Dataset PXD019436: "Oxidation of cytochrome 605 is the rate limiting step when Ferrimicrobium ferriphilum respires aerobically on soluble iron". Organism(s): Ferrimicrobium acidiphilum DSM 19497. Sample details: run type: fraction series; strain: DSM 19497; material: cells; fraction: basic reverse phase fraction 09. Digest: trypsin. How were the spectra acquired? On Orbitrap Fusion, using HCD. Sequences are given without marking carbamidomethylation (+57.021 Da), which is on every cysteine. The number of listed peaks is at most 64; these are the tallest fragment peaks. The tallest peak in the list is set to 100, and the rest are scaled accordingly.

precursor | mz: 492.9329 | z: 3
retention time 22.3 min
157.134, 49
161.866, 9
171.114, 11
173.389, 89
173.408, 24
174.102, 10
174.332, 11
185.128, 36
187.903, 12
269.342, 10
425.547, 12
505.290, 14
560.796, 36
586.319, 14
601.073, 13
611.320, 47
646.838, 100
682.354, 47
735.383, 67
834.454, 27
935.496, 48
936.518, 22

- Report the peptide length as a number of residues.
  14 amino acid residues.

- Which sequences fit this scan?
  LAATGQTVTEAMKR, very high, 99%

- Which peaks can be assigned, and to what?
  157.134: a2
185.128: b2
505.290: y4
560.796: y10++
611.320: y11++
646.838: y12++
682.354: y13++
735.383: y6
834.454: y7
935.496: y8

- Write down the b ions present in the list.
  b2.